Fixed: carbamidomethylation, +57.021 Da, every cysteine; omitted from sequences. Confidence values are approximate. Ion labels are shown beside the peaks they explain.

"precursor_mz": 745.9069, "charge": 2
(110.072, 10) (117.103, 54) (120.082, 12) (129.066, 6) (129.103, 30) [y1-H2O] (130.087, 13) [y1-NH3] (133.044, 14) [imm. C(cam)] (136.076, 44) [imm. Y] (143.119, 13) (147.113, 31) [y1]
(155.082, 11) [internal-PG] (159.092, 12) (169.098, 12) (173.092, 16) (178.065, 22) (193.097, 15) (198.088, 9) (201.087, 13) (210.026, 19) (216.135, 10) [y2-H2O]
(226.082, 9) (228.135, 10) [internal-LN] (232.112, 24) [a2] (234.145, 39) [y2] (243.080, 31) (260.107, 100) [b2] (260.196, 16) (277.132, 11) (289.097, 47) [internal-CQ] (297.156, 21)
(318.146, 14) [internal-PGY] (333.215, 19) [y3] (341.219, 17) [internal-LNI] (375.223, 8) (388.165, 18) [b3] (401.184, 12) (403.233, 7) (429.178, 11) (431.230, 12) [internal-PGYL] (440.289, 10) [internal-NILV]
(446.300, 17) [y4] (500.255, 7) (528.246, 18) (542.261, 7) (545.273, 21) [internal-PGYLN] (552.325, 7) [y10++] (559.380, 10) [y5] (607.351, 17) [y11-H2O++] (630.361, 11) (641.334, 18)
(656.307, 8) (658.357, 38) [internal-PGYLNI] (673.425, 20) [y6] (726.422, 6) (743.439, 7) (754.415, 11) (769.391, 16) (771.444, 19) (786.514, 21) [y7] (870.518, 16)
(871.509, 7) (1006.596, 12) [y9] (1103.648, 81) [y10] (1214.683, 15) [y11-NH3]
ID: VCQPGYLNILVSK (prob. 0.99)
Intensity explained: 60%; Measured neutral mass: 1489.799 Da; Order not shown by the fragments: V1-C2, G5-Y6

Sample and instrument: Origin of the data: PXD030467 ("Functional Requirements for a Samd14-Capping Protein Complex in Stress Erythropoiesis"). Sample conditions: organism: Mus musculus; material: G1E-ΔEnh cells, anti-HA pulldown. Spectrometer: Q Exactive.